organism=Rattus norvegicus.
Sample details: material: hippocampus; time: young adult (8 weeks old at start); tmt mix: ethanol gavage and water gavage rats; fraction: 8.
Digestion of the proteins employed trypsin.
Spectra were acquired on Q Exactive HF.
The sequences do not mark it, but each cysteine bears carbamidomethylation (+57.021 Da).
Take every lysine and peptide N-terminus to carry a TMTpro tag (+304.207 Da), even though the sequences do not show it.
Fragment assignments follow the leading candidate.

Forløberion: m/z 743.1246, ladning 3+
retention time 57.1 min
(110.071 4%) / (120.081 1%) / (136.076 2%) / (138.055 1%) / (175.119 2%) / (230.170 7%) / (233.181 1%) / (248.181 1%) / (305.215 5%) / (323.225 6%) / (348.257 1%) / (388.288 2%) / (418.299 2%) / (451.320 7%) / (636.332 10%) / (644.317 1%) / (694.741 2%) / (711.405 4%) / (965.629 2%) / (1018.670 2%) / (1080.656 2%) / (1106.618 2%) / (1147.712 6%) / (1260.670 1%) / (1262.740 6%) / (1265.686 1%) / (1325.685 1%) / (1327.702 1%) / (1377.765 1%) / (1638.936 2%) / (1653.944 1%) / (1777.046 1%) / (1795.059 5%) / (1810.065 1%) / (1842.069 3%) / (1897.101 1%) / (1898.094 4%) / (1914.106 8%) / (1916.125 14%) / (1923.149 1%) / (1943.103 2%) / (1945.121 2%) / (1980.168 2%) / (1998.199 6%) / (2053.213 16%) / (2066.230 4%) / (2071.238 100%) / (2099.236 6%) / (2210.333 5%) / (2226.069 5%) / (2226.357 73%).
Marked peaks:
- y1 +K, 451.32
- y6, 1018.67
- y7 +E, 1147.71
- y8 +D, 1262.74
- y9 +D, 1377.77
- y10 +K, 1810.07
- b1 +L, 418.30
- b3 +KD, 965.63
- b4 +D, 1080.66
- b10, 1777.05
- whole tag, 305.22
ID: LKDDEVAQLRK, 0.90
Molecular formula: C80[13C]21H174N20[15N]6O28
Calculated monoisotopic mass: 2226.3518 Da
Precursor error: +0.1 ppm
Backbone bonds with an ion: 6 of 10
Protein's organism: Rattus norvegicus